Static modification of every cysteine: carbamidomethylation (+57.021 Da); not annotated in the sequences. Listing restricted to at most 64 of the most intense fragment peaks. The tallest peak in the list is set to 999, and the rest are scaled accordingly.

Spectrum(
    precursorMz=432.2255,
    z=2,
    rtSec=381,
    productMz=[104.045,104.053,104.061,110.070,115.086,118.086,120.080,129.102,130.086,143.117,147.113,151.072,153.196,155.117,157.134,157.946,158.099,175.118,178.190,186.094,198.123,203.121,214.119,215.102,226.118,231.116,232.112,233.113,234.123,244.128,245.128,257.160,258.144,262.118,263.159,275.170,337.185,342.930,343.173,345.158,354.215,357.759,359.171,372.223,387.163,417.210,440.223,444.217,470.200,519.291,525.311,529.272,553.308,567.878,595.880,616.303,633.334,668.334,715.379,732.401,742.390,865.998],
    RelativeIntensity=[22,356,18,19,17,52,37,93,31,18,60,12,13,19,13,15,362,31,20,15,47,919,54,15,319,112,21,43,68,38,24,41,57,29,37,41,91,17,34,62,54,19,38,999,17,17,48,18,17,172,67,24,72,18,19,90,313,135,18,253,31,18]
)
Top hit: MVNFPQK
Confidence: 99%
Explained intensity: 75% | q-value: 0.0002 | Order taken from the database: none
Peak identities:
- 372.223: y3
- 203.121: a2
- 104.053: imm M
- 226.118: int(PQ)
- 633.334: y5
- 732.401: y6
- 519.291: y4
- 231.116: b2
- 129.102: y1-18
- 616.303: y5-17
- 234.123: int(NF-28)
- 345.158: b3
- 147.113: y1
- 258.144: y2-17
- 214.119: int(VN)
- 354.215: y3-18
- 198.123: int(PQ-28)
- 275.170: y2
- 257.160: y2-18
- 359.171: int(NFP)
- 120.080: imm F
- 130.086: y1-17
- 262.118: int(NF)
- 245.128: int(FP)
- 715.379: y6-17

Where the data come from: The protease here was trypsin. Spectra from Orbitrap Fusion Lumos.